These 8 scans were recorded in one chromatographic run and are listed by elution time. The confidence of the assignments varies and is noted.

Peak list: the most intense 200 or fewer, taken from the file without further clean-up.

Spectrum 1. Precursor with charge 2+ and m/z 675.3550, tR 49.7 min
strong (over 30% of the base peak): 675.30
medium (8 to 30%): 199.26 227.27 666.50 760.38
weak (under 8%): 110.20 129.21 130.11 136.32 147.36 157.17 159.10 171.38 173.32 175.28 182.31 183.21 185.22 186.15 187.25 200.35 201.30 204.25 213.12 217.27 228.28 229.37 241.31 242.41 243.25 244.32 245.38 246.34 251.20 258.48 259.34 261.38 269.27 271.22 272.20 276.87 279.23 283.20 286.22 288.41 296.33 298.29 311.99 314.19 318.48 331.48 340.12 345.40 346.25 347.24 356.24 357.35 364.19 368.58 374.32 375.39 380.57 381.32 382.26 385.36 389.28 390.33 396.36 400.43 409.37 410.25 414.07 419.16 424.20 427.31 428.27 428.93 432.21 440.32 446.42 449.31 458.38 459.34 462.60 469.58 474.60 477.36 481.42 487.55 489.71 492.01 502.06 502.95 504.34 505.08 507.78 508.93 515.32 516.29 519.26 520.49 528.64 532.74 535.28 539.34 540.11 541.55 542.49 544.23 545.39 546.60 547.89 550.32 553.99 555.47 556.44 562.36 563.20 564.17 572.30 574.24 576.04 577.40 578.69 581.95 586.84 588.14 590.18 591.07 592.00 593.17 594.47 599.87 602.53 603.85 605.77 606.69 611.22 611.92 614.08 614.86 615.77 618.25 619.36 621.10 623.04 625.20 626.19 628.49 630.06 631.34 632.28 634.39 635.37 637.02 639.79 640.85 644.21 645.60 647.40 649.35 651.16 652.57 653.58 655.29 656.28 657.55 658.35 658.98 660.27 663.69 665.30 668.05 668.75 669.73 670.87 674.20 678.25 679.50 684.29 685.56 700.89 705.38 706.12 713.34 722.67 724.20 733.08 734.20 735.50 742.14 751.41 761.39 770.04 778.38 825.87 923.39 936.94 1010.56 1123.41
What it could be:
#1 LLLSYPSGGSGGGGK - 99%
Precursor error: -2.4 ppm; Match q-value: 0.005
Matched peaks:
129.21	y1-H2O
136.32	imm(Y)
199.26	a2
204.25	y2
227.27	b2
340.12	b3
409.37	b4-H2O
410.25	b4-H2O 13C
427.31	b4
428.27	b4 13C
519.26	y7
572.30	b5-H2O
590.18	b5
591.07	b5 13C
666.50	prec-H2O²⁺
760.38	y10
761.39	y10 13C

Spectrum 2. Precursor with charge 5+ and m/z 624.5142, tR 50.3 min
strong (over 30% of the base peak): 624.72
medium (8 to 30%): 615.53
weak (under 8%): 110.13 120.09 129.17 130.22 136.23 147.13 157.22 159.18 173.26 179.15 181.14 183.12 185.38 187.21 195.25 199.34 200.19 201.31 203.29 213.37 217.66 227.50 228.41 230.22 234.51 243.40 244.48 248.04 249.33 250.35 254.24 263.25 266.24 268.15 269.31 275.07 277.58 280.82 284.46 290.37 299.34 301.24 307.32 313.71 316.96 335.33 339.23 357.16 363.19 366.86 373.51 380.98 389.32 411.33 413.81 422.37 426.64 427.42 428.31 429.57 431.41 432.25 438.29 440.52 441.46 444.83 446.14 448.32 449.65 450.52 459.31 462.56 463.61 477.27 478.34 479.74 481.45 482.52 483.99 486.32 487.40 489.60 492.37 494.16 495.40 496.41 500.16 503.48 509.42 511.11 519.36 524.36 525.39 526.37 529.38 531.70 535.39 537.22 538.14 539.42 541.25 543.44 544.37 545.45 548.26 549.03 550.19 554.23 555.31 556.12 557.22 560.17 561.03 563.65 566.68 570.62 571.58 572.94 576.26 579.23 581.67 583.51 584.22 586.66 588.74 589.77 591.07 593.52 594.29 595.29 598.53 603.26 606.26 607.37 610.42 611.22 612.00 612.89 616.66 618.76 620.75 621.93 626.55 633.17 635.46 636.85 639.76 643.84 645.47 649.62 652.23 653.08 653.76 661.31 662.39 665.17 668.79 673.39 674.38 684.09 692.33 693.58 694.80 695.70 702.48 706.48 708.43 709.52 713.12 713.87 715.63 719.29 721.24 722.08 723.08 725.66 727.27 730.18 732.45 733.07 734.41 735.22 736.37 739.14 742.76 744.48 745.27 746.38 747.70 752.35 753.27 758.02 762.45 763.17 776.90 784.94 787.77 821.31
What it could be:
#1 ALSDHHVYLEGTLLKPN(deam)MVTPGHAC(cam)TQK - 65%
#2 ALSDHHVYLEGTLLKPNMVTPGHAC(cam)TQK via the M+1 peak - 15%
#3 ALSDHHVYLEGTLLKPNMVTPGHAC(cam)TQ(deam)K - 10%
Matched peaks, taking the likeliest candidate:
110.13	imm(H)
129.17	y1-H2O
136.23	imm(Y)
147.13	y1
157.22	a2
607.37	y5
615.53	y11²⁺
652.23	y18³⁺
661.31	b6

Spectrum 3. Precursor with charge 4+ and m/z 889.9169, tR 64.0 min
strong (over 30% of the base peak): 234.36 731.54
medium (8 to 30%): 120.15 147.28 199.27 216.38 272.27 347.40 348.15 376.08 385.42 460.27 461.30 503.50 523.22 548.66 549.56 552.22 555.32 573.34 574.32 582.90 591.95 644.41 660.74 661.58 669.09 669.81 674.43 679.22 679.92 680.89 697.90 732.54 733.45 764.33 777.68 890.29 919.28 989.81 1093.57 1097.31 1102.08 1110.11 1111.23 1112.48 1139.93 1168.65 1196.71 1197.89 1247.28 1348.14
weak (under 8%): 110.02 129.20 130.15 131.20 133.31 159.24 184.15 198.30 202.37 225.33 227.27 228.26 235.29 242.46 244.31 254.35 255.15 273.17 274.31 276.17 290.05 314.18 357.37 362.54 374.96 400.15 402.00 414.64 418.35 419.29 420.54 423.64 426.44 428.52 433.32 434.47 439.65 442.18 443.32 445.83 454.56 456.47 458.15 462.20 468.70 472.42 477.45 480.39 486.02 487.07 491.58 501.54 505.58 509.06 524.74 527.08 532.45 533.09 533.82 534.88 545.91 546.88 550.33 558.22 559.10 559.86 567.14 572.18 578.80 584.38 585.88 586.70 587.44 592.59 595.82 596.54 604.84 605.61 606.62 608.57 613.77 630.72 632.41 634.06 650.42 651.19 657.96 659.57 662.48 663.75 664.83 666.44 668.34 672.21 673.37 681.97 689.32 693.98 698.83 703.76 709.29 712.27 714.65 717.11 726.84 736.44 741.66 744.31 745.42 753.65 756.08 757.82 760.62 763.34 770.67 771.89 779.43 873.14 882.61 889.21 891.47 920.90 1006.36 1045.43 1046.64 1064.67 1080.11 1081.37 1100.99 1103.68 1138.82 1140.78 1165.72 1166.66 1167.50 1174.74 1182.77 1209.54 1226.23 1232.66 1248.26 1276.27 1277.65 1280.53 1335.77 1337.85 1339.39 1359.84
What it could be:
#1 KEC(cam)ENC(cam)DC(cam)LQGFQLTHSLGGGTGSGMGTLLISK via the M+1 peak - 70%
#2 KEC(cam)ENC(cam)DC(cam)LQ(deam)GFQLTHSLGGGTGSGMGTLLISK - 10%
#3 KEC(cam)EN(deam)C(cam)DC(cam)LQGFQLTHSLGGGTGSGMGTLLISK - 5%
Matched peaks, taking the likeliest candidate:
110.02	imm(H)
120.15	imm(F)
147.28	y1
234.36	y2
347.40	y3
460.27	y4
548.66	b8²⁺
555.32	y5-H2O
573.34	y5
582.90	y12²⁺
674.43	y6
697.90	b11²⁺
731.54	y7
732.54	y7 13C
919.28	b7-NH3 or y9
1110.11	y23²⁺
1111.23	b18²⁺
1139.93	b19²⁺
1196.71	b21²⁺
1209.54	b9
1247.28	b22²⁺
1335.77	y15

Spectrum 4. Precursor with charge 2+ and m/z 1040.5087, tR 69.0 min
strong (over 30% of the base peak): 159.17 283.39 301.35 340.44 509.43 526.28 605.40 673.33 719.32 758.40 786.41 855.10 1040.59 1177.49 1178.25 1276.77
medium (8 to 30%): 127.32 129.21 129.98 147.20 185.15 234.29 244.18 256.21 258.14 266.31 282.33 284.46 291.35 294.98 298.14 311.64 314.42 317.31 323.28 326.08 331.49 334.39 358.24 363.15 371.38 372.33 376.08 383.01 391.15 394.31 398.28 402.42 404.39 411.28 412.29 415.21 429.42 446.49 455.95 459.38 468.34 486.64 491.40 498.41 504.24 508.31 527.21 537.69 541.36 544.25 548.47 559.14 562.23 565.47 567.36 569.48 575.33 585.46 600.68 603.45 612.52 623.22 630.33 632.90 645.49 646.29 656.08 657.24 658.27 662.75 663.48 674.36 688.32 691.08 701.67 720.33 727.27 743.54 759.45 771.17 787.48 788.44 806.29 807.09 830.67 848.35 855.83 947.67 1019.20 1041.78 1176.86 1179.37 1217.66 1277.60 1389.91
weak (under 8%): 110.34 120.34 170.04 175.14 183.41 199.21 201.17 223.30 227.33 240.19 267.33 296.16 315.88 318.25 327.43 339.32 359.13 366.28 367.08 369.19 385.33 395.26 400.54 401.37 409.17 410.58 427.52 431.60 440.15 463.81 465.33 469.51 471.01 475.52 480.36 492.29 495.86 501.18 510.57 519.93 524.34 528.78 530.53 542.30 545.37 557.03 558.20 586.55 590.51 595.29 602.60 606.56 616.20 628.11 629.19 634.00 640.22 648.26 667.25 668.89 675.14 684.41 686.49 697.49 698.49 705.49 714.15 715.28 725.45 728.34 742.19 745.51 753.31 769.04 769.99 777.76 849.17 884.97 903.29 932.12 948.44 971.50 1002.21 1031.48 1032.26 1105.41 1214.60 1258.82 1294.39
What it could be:
#1 EK(carb)GADFLVTEVENGGSLGSK - 90%
Precursor error: -4.4 ppm; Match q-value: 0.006; Protein: Pyruvate kinase PKM (Pkm, P52480); Position in protein: 187-206; Protein's organism: Mus musculus
Matched peaks:
120.34	imm(F)
129.21	y1-H2O
147.20	y1
234.29	y2
283.39	b2-H2O
291.35	y3
301.35	b2
358.24	b3
401.37	a4
404.39	y4
411.28	b4-H2O
429.42	b4
491.40	y5
492.29	y5 13C
526.28	b5-H2O
544.25	b5
545.37	b5 13C
548.47	y6
605.40	y7
606.56	y7 13C
673.33	b6-H2O
719.32	y8
720.33	y8 13C
786.41	b7-H2O
947.67	y10
1177.49	y12
1276.77	y13
1277.60	y13 13C
1389.91	y14

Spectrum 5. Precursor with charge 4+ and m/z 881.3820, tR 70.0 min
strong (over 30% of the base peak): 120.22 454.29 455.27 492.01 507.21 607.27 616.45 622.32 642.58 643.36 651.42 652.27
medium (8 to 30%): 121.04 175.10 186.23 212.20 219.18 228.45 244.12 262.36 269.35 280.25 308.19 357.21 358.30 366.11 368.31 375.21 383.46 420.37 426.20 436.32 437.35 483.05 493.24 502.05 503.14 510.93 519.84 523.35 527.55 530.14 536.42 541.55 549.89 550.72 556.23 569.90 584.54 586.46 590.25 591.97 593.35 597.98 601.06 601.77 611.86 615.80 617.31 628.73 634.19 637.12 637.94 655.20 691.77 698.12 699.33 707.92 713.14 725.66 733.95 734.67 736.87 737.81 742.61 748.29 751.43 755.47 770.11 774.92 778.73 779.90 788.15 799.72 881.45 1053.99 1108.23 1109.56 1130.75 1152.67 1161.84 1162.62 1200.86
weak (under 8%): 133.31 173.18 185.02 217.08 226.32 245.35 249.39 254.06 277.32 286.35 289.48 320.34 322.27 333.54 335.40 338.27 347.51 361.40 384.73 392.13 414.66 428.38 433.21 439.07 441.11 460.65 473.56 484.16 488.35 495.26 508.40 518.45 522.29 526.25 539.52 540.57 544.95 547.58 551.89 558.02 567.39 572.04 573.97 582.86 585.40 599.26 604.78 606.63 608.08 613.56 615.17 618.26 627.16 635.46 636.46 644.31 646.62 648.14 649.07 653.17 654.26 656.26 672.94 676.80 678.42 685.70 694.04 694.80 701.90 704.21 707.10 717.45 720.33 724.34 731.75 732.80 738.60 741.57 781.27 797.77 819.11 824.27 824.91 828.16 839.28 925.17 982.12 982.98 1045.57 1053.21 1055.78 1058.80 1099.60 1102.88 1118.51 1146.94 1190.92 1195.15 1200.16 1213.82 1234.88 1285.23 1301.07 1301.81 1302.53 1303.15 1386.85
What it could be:
#1 QTFTGHESDINAIC(cam)FFPN(deam)GNAFATGSDDATC(cam)R - 35%
#2 QTFTGHESDINAIC(cam)FFPNGNAFATGSDDATC(cam)R via the M+1 peak - 25%
#3 QTFTGHESDINAIC(cam)FFPNGN(deam)AFATGSDDATC(cam)R - 5%
Matched peaks, taking the likeliest candidate:
120.22	imm(F)
175.10	y1
212.20	b2-H2O
436.32	y3
492.01	y9²⁺
507.21	y4
508.40	y4 13C
615.80	b11²⁺
622.32	y5
651.42	b12²⁺
707.92	b13²⁺
788.15	b14²⁺
824.27	y7

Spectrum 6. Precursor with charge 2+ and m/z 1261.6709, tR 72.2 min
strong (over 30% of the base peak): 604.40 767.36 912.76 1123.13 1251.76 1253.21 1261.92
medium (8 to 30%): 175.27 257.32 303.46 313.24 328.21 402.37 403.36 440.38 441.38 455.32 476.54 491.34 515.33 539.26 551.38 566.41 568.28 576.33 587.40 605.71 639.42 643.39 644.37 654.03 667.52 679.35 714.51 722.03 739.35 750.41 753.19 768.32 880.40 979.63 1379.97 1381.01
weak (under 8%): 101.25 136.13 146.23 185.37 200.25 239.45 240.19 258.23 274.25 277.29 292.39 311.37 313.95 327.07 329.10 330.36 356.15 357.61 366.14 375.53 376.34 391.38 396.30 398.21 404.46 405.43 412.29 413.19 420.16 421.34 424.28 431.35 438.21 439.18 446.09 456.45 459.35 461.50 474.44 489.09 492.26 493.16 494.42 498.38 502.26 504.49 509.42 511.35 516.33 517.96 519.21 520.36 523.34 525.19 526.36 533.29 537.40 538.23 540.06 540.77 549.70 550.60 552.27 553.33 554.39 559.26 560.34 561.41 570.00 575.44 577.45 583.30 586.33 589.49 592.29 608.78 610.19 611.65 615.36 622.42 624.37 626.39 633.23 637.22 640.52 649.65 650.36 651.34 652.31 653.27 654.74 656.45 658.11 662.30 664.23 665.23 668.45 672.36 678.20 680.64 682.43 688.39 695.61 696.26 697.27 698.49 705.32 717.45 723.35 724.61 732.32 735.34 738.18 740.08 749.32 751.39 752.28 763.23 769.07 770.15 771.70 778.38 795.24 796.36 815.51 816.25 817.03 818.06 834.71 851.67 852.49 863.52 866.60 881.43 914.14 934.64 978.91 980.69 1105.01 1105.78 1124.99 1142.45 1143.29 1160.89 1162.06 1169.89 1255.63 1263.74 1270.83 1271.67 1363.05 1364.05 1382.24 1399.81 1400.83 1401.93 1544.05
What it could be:
#1 LAQQYYLVYQEPIPTAQLVQR via the M+1 peak - 60%
#2 LAQQYYLVYQ(deam)EPIPTAQLVQR - 25%
Deamidation and a 13C precursor both add about 1 Da.
Matched peaks, taking the likeliest candidate:
136.13	imm(Y)
175.27	y1
185.37	b2
303.46	y2
313.24	b3
402.37	y3
424.28	b4-NH3
441.38	b4
515.33	y4
576.33	a5
586.33	b5-H2O
587.40	b5-NH3
604.40	b5
643.39	y5
644.37	y5 13C
714.51	y6
739.35	a6
750.41	b6-NH3
751.39	b6-NH3 13C
767.36	b6
768.32	b6 13C
815.51	y7
863.52	b7-NH3
880.40	b7
881.43	b7 13C
912.76	y8
979.63	b8
980.69	b8 13C
1123.13	y10
1251.76	y11
1270.83	b10
1271.67	b10 13C
1379.97	y12
1381.01	y12 13C
1399.81	b11
1400.83	b11 13C

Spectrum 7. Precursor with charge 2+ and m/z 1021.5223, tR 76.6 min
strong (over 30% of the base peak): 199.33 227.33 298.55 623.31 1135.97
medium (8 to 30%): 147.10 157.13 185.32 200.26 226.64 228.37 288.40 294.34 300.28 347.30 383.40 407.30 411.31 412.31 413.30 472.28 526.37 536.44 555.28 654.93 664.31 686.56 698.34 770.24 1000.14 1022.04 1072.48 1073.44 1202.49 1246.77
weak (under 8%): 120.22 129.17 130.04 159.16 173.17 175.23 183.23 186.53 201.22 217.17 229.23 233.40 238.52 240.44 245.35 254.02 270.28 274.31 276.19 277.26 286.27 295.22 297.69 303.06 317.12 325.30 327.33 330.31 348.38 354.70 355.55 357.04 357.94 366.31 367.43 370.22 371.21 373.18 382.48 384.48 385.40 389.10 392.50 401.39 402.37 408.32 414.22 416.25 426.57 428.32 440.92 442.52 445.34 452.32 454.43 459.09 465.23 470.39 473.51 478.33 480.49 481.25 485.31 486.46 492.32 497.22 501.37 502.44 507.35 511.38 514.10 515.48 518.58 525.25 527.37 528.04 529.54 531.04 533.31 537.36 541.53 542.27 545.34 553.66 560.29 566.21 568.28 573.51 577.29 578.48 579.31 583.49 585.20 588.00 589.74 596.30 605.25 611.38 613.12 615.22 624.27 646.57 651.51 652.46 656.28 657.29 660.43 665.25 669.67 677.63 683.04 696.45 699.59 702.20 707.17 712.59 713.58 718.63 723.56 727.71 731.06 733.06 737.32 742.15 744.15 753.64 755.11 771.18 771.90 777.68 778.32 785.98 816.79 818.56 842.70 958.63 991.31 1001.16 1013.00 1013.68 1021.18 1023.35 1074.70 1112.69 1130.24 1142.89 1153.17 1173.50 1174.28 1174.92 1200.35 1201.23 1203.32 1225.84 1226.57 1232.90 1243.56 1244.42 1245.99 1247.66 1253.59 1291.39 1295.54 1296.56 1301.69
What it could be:
#1 IIALDGDTK(carb)NSTFSEIFK - 45%
#2 IIALDGDTK(carb)NSTFSELFK - 45%
Mass alone cannot separate the I and L versions.
Matched peaks, taking the likeliest candidate:
147.10	y1
199.33	a2
227.33	b2
294.34	y2
383.40	a4
407.30	y3
408.32	y3 13C
411.31	b4
526.37	b5
527.37	b5 13C
536.44	y4
555.28	a6
623.31	y5
624.27	y5 13C
698.34	b7
1072.48	y9

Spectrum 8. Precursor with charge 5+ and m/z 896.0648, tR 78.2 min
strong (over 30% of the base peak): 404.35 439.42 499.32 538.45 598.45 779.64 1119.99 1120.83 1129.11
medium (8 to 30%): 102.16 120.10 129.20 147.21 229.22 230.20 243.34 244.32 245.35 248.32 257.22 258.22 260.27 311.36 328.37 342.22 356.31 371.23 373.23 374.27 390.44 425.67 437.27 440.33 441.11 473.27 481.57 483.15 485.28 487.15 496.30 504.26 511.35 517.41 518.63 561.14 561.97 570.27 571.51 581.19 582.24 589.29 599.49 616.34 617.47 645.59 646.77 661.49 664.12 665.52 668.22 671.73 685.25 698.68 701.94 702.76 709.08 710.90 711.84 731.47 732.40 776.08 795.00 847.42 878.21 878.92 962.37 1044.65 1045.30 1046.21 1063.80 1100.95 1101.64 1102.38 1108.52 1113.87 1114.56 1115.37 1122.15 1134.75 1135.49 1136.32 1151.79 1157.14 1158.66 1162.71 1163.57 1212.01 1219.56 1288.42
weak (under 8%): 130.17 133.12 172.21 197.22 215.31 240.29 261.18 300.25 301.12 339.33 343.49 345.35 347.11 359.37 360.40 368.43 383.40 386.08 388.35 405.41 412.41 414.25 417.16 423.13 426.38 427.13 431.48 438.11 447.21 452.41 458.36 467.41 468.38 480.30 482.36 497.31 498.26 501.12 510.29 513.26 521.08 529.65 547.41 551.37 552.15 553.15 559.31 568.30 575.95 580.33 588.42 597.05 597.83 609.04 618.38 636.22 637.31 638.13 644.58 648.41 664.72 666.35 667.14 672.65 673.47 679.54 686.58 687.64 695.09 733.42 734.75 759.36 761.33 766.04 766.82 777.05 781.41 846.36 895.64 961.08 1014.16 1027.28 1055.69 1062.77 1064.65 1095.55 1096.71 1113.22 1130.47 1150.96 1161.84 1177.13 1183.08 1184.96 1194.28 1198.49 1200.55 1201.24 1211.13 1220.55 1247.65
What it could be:
#1 LGEHNIDVLEGNEQFINAAKIITHPNFNGNTLDN(deam)DIMLIK - 70%
#2 LGEHNIDVLEGNEQFINAAKIITHPNFNGNTLDNDIMLIK via the M+1 peak - 10%
#3 LGEHNIDVLEGNEQFINAAKIITHPNFN(deam)GNTLDNDIMLIK - 5%
Protein: Trypsin (P00761); Position in protein: 58-97; Protein's organism: Sus scrofa
Matched peaks, taking the likeliest candidate:
120.10	imm(F)
129.20	y1-H2O
147.21	y1
260.27	y2
300.25	b3
356.31	y3-NH3
373.23	y3
390.44	b7²⁺
437.27	b4
496.30	b9²⁺
504.26	y4
538.45	y9²⁺
551.37	b5
561.14	b10²⁺
617.47	y5
618.38	y5 13C
710.90	b13²⁺
779.64	b7
847.42	y7
962.37	y8 or b17²⁺
1119.99	y30³⁺
1158.66	y10-H2O

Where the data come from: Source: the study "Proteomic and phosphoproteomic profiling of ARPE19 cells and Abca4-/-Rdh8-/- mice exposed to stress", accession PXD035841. The study's record names Homo sapiens and Mus musculus. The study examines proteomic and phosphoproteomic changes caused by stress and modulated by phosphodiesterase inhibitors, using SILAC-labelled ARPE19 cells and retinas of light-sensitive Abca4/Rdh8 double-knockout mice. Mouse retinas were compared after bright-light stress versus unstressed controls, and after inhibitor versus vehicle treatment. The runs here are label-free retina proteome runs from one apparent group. The sample: genotype: Abca4-/-Rdh8-/- double knockout; material: retina. Proteolysis: trypsin. Instrument: Orbitrap Fusion Lumos, HCD. Fragment masses are of low resolution, good to about 0.5 m/z.